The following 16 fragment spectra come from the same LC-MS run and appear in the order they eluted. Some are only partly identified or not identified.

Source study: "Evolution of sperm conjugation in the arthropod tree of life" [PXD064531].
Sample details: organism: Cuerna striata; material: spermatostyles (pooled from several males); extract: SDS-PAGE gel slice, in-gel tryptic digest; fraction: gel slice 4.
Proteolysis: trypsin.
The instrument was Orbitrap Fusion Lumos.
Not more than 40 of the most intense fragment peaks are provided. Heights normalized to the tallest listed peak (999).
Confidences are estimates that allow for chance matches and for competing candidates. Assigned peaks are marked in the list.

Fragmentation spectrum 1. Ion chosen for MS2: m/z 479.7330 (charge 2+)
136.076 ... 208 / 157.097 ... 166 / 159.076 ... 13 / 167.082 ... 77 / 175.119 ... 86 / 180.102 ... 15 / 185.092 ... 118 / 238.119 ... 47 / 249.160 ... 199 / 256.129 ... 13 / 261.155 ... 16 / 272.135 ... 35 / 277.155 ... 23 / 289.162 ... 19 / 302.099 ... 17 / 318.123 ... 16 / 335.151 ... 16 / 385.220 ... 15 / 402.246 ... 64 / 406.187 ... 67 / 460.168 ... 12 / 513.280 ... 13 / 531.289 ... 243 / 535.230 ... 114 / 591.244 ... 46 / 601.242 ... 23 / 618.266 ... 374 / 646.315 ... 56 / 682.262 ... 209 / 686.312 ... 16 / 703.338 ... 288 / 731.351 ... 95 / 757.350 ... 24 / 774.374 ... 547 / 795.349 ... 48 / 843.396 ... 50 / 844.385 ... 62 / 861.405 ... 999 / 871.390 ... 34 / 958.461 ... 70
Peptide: unknown

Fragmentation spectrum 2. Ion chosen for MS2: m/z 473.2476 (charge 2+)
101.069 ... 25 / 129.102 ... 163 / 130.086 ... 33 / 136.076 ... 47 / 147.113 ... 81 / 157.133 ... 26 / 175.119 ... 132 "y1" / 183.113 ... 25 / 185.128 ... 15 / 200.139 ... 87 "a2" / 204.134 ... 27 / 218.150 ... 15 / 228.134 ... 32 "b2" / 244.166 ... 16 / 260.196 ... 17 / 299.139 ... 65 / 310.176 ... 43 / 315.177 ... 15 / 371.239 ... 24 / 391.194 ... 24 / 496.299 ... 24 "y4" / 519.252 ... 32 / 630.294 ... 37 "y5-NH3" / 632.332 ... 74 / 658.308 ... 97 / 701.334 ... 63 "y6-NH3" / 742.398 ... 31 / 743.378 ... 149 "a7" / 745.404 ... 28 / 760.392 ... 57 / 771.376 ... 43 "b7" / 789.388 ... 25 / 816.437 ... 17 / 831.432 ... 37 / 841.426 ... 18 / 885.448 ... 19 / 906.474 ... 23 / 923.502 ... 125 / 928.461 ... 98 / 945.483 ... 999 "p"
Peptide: NIAEAHLR, carrying a sodium ion in place of a proton (+21.982 Da) at an undetermined site (prob. 0.70)

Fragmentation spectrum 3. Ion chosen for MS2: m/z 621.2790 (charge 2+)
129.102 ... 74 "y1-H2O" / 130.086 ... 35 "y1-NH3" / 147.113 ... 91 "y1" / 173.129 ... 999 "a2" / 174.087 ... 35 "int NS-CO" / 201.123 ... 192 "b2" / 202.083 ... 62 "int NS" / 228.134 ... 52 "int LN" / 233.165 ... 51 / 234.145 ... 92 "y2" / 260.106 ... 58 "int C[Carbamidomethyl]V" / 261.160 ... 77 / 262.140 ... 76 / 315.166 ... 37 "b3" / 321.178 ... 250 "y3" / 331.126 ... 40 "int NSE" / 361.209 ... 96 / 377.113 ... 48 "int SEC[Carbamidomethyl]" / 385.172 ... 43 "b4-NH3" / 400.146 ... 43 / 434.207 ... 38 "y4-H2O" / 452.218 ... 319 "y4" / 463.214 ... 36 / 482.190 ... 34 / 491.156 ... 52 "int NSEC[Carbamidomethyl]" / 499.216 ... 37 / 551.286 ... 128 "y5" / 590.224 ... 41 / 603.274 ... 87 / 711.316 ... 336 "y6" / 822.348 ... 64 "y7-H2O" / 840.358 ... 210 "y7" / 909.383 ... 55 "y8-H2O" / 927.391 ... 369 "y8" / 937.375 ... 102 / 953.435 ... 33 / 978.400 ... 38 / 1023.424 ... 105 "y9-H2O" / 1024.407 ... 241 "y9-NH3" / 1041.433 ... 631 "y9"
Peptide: SLNSEC[Carbamidomethyl]VMSSK (prob. 0.75)

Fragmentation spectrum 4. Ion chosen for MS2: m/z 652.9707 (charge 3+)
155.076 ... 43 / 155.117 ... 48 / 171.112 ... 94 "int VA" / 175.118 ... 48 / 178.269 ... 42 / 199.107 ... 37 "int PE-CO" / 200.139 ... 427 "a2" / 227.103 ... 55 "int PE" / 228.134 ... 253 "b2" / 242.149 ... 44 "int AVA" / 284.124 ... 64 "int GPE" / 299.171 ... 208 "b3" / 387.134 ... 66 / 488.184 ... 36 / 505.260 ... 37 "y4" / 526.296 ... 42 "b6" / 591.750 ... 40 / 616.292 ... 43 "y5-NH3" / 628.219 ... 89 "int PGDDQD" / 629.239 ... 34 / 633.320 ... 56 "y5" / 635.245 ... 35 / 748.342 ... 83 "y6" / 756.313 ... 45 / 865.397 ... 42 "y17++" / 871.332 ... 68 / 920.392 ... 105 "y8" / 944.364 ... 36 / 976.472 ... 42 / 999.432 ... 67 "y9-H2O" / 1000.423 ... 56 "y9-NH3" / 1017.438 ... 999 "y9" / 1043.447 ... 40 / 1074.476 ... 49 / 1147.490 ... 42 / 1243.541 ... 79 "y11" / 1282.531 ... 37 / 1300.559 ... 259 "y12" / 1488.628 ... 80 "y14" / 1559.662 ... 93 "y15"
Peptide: [Carbamidomethyl]-AVAVAGMGPEPGDDQDKDK (prob. 0.70)

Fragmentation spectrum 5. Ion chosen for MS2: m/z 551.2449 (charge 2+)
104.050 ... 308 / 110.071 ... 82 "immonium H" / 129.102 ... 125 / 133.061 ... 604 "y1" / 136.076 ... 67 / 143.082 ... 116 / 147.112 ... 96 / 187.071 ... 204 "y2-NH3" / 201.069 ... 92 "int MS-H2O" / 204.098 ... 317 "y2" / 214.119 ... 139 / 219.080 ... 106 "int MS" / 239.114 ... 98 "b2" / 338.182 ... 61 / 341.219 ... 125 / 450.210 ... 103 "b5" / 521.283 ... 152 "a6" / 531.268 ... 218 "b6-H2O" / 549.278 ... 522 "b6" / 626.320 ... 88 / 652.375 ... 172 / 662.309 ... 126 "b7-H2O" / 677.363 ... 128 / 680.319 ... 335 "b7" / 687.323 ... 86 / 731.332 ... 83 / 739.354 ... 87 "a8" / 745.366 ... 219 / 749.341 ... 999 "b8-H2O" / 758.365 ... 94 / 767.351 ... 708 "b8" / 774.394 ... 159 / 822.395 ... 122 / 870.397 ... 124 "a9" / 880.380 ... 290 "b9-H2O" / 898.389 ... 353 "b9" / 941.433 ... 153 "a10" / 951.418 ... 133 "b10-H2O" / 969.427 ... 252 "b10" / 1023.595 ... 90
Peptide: HTGPGVMSMAN (prob. 0.99)

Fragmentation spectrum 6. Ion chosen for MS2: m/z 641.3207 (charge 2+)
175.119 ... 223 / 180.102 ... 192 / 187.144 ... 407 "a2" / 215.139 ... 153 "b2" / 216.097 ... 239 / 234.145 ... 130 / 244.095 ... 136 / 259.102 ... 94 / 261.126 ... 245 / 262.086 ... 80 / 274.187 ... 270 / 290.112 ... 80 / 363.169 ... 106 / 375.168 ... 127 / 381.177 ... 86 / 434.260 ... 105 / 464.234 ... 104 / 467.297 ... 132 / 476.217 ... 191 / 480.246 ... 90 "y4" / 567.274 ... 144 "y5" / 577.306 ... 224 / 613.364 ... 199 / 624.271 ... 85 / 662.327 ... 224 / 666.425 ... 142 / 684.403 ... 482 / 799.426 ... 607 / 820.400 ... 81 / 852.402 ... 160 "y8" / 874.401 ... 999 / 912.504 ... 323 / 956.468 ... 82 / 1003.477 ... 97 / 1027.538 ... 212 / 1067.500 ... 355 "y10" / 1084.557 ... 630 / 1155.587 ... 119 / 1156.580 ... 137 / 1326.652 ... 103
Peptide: TISQADVSN[Deamidated]AFK (prob. 0.60)

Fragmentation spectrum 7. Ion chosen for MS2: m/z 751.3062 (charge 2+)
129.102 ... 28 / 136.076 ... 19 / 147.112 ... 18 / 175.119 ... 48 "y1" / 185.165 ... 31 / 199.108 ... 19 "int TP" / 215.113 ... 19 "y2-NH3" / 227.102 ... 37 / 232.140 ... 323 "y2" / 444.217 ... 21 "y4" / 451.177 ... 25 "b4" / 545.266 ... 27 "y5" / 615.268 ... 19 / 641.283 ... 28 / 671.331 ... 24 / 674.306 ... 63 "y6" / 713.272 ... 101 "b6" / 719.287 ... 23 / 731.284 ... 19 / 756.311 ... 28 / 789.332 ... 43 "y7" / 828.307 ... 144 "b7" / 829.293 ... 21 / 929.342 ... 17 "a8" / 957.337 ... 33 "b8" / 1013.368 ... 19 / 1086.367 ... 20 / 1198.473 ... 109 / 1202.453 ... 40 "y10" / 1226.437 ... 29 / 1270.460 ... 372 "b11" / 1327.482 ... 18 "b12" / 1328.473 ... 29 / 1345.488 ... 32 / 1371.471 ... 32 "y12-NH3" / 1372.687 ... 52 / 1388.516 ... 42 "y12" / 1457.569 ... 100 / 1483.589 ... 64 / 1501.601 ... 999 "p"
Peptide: IGEEFDDETPDGR with a sodium ion in place of a proton (+21.982 Da); the site is not settled (prob. 0.90)

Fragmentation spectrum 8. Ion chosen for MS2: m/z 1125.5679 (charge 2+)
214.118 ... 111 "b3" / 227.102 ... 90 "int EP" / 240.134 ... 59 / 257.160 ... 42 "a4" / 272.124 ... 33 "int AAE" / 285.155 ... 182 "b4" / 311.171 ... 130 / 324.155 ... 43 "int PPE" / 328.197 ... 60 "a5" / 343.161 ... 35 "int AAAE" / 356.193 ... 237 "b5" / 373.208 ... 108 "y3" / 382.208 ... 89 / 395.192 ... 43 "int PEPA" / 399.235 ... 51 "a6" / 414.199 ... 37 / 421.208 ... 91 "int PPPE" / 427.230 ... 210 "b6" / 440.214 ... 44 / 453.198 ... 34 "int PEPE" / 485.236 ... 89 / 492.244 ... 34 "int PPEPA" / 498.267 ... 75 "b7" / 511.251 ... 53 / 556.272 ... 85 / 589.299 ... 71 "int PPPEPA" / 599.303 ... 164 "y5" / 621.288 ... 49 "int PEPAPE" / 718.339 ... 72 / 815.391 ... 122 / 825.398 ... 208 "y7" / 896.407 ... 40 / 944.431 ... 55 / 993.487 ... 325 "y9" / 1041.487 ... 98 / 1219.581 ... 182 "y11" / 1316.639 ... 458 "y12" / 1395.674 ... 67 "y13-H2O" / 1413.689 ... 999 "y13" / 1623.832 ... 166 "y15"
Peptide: AAAAAAAEPLPPPEPAPEPEPEK (prob. 0.75)

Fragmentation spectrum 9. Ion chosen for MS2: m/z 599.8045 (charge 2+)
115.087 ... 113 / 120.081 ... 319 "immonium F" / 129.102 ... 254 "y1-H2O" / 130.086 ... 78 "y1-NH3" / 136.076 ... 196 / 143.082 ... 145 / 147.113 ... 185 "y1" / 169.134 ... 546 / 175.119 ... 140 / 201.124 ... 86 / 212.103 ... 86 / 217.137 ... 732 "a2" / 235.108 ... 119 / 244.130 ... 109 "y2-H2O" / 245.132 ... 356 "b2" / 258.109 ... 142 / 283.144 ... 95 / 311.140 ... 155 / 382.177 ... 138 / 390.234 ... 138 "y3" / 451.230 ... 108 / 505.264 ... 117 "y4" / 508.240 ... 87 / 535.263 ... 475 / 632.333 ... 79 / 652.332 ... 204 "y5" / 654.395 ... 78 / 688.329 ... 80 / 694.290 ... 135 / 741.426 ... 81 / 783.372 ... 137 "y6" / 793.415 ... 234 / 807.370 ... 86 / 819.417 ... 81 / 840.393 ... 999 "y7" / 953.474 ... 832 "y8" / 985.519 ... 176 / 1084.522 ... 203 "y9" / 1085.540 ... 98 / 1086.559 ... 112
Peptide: LMIGMFDKDK selected as M+1 (prob. 0.99)

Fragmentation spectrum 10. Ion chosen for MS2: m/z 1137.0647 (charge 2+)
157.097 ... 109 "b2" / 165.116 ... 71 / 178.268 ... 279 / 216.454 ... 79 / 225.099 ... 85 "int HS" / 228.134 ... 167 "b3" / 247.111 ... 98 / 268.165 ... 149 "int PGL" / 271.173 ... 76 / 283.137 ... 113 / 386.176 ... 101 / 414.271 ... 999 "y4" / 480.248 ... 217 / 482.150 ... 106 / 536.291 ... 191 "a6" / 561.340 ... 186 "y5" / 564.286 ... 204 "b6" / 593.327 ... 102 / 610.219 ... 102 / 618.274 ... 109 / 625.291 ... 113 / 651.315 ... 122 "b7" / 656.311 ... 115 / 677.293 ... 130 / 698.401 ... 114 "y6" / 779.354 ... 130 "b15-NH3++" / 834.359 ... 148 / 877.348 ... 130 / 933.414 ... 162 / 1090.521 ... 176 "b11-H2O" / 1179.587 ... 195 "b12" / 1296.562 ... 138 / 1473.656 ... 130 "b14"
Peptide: GVAAQHSQDLTAMYTHFPGLK selected as M+1 (prob. 0.90)

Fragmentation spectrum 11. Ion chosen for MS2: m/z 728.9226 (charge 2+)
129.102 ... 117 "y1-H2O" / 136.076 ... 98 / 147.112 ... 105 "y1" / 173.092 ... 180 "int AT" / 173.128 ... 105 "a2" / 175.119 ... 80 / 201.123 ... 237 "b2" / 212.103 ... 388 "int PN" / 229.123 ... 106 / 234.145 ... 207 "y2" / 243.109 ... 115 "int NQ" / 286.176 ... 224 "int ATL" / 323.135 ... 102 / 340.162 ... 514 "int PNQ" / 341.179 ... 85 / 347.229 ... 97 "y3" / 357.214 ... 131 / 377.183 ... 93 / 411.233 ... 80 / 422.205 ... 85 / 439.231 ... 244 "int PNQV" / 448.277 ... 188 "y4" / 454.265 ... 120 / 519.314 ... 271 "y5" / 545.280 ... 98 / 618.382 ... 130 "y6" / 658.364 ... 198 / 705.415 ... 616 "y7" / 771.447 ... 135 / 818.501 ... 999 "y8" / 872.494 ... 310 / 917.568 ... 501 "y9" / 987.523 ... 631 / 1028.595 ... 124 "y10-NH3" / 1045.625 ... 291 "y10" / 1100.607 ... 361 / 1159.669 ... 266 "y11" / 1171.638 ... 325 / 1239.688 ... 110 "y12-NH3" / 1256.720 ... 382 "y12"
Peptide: LSPNQVISVATLSK (prob. 0.99)

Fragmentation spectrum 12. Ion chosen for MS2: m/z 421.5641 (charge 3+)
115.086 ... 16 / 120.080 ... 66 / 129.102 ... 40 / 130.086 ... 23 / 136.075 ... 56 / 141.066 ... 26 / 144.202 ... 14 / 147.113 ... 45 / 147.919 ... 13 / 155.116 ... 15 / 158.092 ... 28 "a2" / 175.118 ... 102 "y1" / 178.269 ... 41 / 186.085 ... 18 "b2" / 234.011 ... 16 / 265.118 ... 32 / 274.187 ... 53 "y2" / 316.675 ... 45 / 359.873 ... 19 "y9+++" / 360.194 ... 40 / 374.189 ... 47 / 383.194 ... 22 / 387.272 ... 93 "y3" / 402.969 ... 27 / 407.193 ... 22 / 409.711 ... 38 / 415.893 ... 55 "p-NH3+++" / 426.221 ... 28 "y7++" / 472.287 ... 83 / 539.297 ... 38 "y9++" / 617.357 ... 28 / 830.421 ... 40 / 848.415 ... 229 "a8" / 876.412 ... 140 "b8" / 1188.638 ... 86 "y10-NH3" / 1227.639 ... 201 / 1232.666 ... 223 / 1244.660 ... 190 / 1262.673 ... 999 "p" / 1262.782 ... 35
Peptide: GQILPLSELVR with a calcium ion in place of two protons (+37.947 Da); the site is not settled (prob. 0.90)

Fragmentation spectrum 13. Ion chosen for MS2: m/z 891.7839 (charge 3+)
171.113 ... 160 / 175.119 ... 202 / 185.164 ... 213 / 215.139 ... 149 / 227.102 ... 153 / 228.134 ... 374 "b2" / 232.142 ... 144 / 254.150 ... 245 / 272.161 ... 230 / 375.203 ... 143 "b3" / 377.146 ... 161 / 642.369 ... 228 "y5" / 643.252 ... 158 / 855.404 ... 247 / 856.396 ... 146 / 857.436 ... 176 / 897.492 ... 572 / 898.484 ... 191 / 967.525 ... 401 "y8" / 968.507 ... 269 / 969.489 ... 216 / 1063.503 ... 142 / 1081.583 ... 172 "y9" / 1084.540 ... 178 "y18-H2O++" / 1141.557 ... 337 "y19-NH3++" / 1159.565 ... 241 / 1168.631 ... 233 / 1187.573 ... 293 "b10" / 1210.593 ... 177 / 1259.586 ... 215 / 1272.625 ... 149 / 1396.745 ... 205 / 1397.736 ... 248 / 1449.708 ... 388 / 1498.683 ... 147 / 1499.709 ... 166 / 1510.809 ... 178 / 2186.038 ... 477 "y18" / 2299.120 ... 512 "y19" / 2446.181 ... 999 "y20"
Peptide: VQFLNSSFIEIYENPIDRPQNK with a sodium ion in place of a proton (+21.982 Da); the site is not settled (prob. 0.40)

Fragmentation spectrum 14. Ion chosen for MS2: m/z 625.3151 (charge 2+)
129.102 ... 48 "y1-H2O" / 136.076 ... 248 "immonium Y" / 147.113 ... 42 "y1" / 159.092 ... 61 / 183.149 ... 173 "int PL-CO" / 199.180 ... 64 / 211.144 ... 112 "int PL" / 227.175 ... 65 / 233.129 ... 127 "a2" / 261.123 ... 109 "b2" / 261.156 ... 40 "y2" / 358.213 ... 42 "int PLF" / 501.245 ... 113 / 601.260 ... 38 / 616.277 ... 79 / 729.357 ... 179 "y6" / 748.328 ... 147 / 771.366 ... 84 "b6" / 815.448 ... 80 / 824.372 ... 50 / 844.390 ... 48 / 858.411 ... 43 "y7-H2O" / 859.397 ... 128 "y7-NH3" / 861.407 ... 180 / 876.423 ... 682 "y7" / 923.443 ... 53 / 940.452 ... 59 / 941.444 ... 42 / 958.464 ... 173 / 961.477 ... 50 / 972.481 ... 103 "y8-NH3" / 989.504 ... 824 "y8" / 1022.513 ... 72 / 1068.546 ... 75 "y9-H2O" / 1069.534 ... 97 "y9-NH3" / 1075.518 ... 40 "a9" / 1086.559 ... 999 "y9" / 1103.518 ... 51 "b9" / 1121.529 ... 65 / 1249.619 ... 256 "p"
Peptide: YPLFLDFANK plus a sodium ion in place of a proton (+21.982 Da), site not determined (prob. 0.90)

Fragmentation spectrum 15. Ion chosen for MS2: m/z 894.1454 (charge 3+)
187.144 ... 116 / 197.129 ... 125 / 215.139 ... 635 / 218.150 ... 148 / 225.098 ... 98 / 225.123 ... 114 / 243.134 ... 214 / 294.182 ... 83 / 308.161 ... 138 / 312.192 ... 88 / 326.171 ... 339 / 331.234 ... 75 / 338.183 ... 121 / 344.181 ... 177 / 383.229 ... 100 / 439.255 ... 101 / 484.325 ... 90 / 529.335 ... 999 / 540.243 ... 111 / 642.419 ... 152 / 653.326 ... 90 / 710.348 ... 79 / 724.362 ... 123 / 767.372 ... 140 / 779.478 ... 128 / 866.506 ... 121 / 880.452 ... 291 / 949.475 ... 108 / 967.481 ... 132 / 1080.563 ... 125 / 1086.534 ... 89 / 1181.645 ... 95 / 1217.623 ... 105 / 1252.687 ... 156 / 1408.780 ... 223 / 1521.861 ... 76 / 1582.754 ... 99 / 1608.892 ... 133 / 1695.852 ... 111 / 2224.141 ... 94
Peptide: not identified

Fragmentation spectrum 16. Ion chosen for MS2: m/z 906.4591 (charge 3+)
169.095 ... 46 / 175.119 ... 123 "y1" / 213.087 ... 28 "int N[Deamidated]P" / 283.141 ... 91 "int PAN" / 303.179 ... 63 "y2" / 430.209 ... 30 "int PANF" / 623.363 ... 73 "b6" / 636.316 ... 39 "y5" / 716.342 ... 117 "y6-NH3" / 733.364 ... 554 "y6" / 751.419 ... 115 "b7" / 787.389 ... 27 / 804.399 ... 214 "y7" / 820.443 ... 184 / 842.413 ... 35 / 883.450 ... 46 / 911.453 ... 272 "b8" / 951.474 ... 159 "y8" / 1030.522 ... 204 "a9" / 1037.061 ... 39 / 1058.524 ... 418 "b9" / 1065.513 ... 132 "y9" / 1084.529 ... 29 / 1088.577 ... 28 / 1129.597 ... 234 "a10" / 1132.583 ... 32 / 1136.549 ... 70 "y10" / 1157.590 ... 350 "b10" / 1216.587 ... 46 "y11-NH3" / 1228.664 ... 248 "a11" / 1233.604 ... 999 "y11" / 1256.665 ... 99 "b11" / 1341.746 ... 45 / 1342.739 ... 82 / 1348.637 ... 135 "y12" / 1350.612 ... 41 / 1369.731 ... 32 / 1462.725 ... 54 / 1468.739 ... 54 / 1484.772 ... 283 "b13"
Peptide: RPANLAQC[Carbamidomethyl]FVVIN[Deamidated]PANFAPGFEQR (prob. 0.90)